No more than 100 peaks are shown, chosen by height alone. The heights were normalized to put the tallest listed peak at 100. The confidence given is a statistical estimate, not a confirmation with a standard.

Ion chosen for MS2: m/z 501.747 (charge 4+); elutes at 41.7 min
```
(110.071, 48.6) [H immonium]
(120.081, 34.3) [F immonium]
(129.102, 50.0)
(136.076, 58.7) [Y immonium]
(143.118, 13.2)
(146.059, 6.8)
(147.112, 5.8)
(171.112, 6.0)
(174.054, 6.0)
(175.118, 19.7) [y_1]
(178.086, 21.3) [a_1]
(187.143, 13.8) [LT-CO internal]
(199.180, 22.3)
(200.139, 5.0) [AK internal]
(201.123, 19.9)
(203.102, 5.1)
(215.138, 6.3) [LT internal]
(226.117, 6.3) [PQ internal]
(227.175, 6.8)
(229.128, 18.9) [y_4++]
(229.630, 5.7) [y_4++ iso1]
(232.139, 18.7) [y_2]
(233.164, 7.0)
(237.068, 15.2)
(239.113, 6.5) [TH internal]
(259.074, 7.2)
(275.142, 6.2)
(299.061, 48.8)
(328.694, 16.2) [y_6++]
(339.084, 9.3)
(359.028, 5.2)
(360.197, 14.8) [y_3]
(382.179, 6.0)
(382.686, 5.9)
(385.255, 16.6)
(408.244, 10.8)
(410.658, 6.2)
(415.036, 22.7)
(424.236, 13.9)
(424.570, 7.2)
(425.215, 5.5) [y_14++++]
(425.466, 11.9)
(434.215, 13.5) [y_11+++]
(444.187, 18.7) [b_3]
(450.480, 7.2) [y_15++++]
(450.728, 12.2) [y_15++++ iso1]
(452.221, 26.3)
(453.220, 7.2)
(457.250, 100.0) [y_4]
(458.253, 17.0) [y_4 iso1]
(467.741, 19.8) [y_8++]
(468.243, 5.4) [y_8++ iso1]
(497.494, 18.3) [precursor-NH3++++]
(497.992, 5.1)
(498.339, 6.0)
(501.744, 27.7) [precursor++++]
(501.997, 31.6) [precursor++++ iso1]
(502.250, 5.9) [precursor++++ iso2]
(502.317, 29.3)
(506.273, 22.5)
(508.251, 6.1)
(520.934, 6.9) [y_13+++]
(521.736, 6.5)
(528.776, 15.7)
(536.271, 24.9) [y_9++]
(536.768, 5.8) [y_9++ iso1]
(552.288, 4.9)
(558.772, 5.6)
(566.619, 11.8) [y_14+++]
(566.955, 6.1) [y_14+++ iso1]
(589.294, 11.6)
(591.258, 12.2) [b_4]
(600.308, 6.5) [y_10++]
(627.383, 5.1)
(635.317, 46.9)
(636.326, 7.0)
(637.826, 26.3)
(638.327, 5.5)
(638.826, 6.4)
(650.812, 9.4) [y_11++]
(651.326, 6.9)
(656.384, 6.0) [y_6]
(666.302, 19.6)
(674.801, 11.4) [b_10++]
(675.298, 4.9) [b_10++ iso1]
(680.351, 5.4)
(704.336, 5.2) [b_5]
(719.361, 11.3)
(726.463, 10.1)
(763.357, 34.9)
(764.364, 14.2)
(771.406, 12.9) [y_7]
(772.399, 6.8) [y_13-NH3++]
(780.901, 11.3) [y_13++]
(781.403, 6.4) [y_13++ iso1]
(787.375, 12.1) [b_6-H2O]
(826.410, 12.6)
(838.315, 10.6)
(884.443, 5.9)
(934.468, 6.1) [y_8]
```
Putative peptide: (ac)-YTHFLTQHYDAKPQGR
Estimated confidence: 0.99
Modified residues: acetylation on the N-terminus | Share of listed intensity explained: 51% | Backbone bonds with an ion: 14 of 15

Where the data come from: The specimen is from Homo sapiens. For digestion, trypsin was used. Fragmentation by HCD.